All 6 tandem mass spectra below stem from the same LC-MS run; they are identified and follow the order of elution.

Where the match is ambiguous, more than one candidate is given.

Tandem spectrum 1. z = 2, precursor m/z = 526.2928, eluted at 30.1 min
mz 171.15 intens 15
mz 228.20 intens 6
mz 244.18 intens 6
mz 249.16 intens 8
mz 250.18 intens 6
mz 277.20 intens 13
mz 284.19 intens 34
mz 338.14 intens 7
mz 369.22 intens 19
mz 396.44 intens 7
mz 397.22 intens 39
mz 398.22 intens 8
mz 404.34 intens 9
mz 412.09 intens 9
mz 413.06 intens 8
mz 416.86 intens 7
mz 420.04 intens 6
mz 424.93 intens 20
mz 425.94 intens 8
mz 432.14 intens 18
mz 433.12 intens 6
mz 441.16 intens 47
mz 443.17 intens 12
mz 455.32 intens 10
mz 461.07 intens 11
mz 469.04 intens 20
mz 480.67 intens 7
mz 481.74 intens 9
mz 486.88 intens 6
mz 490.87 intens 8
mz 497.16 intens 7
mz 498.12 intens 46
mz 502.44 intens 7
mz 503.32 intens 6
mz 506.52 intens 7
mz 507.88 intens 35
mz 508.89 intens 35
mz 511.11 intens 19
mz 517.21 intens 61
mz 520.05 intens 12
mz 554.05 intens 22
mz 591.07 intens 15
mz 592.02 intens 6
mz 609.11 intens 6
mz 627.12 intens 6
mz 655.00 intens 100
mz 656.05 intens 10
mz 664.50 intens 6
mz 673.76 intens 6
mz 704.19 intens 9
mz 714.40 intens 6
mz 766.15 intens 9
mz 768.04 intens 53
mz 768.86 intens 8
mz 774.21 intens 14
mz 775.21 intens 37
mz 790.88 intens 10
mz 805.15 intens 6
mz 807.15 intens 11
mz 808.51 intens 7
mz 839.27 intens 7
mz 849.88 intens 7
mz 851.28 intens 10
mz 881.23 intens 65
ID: AVLITESYR (almost certain, 99%)
Theoretical neutral mass: 1050.5710 Da; Bonds covered: 6 of 8; Measured neutral mass: 1050.571 Da
Fragment ions:
| m/z | ion |
|---|---|
| 338.14 | y_2 |
| 424.93 | y_3 |
| 554.05 | y_4 |
| 655.00 | y_5 |
| 768.04 | y_6 |
| 881.23 | y_7 |
| 441.16 | y_7^2+ |
| 171.15 | b_2 |
| 284.19 | b_3 |
| 397.22 | b_4 |
| 498.12 | b_5 |
| 627.12 | b_6 |
| 714.40 | b_7 |
| 481.74 | y_8-H2O^2+ |
| 609.11 | b_6-H2O |
| 517.21 | precursor-H2O^2+ |
| 398.22 | b_4 iso1 |
| 425.94 | y_3 iso1 |
| 656.05 | y_5 iso1 |
| 768.86 | y_6 iso1 |

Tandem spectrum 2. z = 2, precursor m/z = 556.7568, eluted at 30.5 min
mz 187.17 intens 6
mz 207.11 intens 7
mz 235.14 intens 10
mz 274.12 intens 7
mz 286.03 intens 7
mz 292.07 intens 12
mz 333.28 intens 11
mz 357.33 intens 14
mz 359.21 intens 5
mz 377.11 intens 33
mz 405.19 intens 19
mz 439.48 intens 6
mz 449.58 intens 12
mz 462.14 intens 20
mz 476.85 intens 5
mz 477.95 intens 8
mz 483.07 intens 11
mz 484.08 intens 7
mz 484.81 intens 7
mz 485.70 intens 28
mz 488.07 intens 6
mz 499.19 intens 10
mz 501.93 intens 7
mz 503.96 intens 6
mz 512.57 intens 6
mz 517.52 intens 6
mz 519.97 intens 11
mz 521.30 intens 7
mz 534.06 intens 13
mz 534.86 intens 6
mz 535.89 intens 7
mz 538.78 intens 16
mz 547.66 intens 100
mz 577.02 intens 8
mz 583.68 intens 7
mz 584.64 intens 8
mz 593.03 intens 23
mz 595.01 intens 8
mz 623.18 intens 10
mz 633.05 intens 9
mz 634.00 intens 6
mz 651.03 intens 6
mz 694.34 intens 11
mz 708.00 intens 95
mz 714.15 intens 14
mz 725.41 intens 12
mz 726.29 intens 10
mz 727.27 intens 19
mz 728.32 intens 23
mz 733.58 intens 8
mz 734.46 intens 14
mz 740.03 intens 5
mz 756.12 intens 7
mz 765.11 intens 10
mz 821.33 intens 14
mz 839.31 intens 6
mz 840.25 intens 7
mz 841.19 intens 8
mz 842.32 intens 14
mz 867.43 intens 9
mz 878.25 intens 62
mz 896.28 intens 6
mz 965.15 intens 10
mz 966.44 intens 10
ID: FSGIDMESAR (almost certain, 99%)
Theoretical neutral mass: 1111.4968 Da; Bonds covered: 8 of 9; Measured neutral mass: 1111.499 Da
Fragment ions:
| m/z | ion |
|---|---|
| 333.28 | y_3 |
| 462.14 | y_4 |
| 593.03 | y_5 |
| 708.00 | y_6 |
| 821.33 | y_7 |
| 878.25 | y_8 |
| 965.15 | y_9 |
| 483.07 | y_9^2+ |
| 235.14 | b_2 |
| 292.07 | b_3 |
| 405.19 | b_4 |
| 519.97 | b_5 |
| 651.03 | b_6 |
| 867.43 | b_8 |
| 274.12 | b_3-H2O |
| 633.05 | b_6-H2O |
| 207.11 | a_2 |
| 377.11 | a_4 |
| 839.31 | a_8 |
| 547.66 | precursor-H2O^2+ |

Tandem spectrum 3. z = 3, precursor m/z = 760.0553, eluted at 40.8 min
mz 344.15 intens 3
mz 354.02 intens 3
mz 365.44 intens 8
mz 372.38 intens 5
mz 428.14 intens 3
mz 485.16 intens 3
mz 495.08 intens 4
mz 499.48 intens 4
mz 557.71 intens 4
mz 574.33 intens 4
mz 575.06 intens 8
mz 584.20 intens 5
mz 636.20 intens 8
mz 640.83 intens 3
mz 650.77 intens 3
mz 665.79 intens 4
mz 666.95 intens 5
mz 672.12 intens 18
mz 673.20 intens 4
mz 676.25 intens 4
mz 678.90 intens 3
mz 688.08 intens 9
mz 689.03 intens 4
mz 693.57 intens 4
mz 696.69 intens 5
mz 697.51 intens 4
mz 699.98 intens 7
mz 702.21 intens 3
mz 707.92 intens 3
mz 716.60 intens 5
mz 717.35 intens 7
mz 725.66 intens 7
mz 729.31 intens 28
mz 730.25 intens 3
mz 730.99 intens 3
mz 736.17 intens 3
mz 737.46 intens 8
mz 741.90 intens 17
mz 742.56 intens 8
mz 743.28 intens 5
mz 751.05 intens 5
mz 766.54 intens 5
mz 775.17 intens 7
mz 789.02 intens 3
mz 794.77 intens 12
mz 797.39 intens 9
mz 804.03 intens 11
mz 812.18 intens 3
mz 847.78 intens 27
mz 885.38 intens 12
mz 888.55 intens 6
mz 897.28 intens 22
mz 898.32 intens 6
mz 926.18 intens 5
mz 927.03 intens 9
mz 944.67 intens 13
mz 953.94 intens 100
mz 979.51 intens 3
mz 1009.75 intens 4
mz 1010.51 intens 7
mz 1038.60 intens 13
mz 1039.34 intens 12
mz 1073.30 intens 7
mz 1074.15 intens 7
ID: SNGIIVTNDHQTLGVGPGQTNR (almost certain, 99%)
Theoretical neutral mass: 2277.1462 Da; Bonds covered: 11 of 21; Measured neutral mass: 2277.144 Da
Fragment ions:
| m/z | ion |
|---|---|
| 575.06 | y_5 |
| 672.12 | y_6 |
| 729.31 | y_7 |
| 365.44 | y_7^2+ |
| 885.38 | y_9 |
| 797.39 | y_15^2+ |
| 847.78 | y_16^2+ |
| 953.94 | y_18^2+ |
| 1010.51 | y_19^2+ |
| 1039.34 | y_20^2+ |
| 485.16 | b_5 |
| 584.20 | b_6 |
| 640.83 | b_12^2+ |
| 804.03 | b_16^2+ |
| 354.02 | b_4-H2O |
| 794.77 | b_16-H2O^2+ |
| 897.28 | y_17^2+ or b_9-NH3 |
| 944.67 | b_19^2+ or y_18-H2O^2+ |
| 673.20 | y_6 iso1 |
| 730.25 | y_7 iso1 |

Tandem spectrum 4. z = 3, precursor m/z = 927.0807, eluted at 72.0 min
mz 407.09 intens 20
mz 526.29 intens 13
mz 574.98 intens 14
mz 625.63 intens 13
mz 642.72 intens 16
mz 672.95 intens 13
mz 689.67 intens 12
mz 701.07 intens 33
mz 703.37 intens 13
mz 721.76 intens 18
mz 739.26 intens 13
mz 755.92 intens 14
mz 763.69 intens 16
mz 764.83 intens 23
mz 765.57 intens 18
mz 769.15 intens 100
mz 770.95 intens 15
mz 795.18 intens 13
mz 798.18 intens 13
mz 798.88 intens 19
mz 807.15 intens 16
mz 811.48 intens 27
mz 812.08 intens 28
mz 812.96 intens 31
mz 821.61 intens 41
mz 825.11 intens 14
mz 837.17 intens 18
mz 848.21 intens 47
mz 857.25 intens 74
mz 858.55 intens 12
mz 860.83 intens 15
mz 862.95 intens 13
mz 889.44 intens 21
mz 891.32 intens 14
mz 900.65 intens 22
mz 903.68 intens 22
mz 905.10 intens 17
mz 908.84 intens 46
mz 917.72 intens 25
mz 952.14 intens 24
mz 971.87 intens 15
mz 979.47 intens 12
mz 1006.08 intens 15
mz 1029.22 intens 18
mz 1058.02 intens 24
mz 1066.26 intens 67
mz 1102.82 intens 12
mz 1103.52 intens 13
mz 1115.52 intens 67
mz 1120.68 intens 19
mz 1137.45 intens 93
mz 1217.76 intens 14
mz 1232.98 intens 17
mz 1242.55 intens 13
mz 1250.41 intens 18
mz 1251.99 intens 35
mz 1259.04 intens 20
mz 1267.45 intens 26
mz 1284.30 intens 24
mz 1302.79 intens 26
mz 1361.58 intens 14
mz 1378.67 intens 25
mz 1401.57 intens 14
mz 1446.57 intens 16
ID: TPGREDDDDETAVQLANDDFTEVAR (almost certain, 99%)
Theoretical neutral mass: 2778.2216 Da; Bonds covered: 8 of 24; Measured neutral mass: 2778.220 Da
Fragment ions:
| m/z | ion |
|---|---|
| 837.17 | y_7 |
| 1066.26 | y_9 |
| 1137.45 | y_10 |
| 1250.41 | y_11 |
| 1378.67 | y_12 |
| 689.67 | y_12^2+ |
| 739.26 | y_13^2+ |
| 1401.57 | b_13 |
| 701.07 | b_13^2+ |
| 765.57 | b_14^2+ |
| 821.61 | b_15^2+ |
| 857.25 | b_16^2+ |
| 971.87 | b_18^2+ |
| 1102.82 | b_20^2+ |
| 1267.45 | b_23^2+ |
| 642.72 | b_12-H2O^2+ |
| 812.96 | b_15-H2O^2+ |

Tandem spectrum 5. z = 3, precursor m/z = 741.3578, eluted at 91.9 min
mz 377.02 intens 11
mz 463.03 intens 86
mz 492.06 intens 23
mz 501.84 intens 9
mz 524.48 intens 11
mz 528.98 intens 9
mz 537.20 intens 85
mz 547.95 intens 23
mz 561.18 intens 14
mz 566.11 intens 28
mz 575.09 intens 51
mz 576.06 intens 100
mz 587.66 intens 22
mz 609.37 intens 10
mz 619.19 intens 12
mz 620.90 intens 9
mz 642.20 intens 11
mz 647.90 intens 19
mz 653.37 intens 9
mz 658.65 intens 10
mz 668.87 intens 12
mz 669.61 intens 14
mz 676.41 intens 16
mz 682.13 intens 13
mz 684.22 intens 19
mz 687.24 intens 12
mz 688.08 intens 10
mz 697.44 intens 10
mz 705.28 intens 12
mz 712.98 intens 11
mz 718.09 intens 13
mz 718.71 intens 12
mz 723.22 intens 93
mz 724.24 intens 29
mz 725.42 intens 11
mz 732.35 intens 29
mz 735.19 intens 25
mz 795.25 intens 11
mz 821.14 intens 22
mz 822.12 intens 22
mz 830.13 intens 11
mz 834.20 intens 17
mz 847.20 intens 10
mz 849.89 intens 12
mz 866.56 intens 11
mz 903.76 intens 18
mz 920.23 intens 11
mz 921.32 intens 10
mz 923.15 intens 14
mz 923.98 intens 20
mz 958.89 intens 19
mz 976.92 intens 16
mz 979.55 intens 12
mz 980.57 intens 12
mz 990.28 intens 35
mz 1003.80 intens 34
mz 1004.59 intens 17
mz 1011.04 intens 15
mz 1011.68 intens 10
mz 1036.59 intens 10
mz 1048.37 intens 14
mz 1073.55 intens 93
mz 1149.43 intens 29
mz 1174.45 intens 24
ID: GREGEGMIFATPEEVEIAMR (almost certain, 99%)
Theoretical neutral mass: 2221.0507 Da; Bonds covered: 5 of 19; Measured neutral mass: 2221.052 Da
Fragment ions:
| m/z | ion |
|---|---|
| 377.02 | y_3 |
| 619.19 | y_5 |
| 1073.55 | y_9 |
| 537.20 | y_9^2+ |
| 1174.45 | y_10 |
| 587.66 | y_10^2+ |
| 1048.37 | b_10 |
| 1149.43 | b_11 |
| 575.09 | b_11^2+ |
| 958.89 | b_18^2+ |
| 847.20 | y_7 or y_15^2+ |

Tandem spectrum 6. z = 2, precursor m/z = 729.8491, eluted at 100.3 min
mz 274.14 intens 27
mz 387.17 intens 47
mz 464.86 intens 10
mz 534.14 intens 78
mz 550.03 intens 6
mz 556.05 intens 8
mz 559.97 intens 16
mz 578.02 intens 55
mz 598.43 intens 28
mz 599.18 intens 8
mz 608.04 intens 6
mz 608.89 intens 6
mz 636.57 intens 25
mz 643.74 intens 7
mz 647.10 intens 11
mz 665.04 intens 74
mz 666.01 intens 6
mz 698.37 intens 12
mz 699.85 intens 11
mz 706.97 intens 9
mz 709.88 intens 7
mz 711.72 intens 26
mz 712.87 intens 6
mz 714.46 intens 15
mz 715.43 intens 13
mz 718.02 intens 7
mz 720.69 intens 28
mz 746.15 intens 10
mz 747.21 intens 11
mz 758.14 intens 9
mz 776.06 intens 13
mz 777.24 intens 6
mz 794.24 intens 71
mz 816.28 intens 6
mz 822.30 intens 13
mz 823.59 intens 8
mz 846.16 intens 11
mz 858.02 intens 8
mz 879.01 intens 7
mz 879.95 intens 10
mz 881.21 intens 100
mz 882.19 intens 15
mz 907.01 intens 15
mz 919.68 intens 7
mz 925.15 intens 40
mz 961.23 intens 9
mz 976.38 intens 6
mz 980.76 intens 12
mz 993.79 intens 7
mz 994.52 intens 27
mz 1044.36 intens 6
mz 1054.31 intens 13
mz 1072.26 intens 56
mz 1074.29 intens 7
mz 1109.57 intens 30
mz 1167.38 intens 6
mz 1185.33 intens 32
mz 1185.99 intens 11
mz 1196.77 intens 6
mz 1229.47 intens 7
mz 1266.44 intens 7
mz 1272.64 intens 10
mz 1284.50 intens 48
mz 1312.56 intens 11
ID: GEYDLSEMFIVR (almost certain, 99%)
Theoretical neutral mass: 1457.6861 Da; Bonds covered: 9 of 11; Measured neutral mass: 1457.684 Da
Fragment ions:
| m/z | ion |
|---|---|
| 274.14 | y_2 |
| 387.17 | y_3 |
| 534.14 | y_4 |
| 794.24 | y_6 |
| 881.21 | y_7 |
| 994.52 | y_8 |
| 1109.57 | y_9 |
| 1272.64 | y_10 |
| 636.57 | y_10^2+ |
| 464.86 | b_4 |
| 578.02 | b_5 |
| 925.15 | b_8 |
| 1072.26 | b_9 |
| 1185.33 | b_10 |
| 1284.50 | b_11 |
| 976.38 | y_8-H2O |
| 559.97 | b_5-H2O |
| 776.06 | b_7-H2O |
| 1054.31 | b_9-H2O |
| 1167.38 | b_10-H2O |
| 1266.44 | b_11-H2O |
| 550.03 | a_5 |
| 1044.36 | a_9 |
| 647.10 | b_6-H2O or y_5-H2O |
| 665.04 | b_6 or y_5 |
| 720.69 | precursor-H2O^2+ |
| 882.19 | y_7 iso1 |

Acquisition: Digestion was done with trypsin. Fragment spectra were generated by CID and measured on Orbitrap Fusion Lumos. Low-resolution MS/MS; allow 0.5 m/z on fragment masses.